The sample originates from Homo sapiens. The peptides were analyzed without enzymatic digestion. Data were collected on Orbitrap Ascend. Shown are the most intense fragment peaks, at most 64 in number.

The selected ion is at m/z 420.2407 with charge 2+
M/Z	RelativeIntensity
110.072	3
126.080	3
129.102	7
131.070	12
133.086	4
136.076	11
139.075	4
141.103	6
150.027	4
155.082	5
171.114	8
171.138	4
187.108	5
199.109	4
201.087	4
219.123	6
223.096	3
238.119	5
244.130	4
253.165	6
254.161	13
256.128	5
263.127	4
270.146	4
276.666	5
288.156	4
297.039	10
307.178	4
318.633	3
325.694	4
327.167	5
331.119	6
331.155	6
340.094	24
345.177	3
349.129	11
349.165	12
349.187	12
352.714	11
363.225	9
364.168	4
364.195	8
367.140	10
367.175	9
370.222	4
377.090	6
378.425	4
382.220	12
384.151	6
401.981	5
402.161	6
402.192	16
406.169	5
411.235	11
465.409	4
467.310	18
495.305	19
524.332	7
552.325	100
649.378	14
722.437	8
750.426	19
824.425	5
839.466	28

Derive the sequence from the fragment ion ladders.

The precursor at m/z 420.2407, charge 2+, has a neutral mass of 838.467 Da.

b ions in order from the N-terminus, measured from a proton (1.007):
b2 254.161: +253.154 = possibly P + R (order not shown)
b3 382.220: +128.059 = Q
b4 495.305: +113.085 = L/I
b5 552.325: +57.020 = G
b6 649.378: +97.053 = P
b7 750.426: +101.048 = T
Taking water and the last b ion from MH+ leaves 71.04 = A

What the steps support is [gap 253.154]QLGPTA; they leave the rest open. L stands for leucine or isoleucine, which have the same mass.

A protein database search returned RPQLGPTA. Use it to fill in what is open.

253.154: RP, 253.154 by calculation
The peptide's calculated mass is 838.466 Da.

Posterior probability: 99%
Assignments:
* 238.119 = internal GPT-H2O
* 254.161 = b2
* 256.128 = internal GPT
* 270.146 = y3-H2O
* 276.666 = b5++
* 288.156 = y3
* 327.167 = y4-H2O
* 345.177 = y4
* 382.220 = b3
* 411.235 = prec-H2O++
* 467.310 = a4
* 495.305 = b4
* 524.332 = a5
* 552.325 = b5
* 649.378 = b6
* 750.426 = b7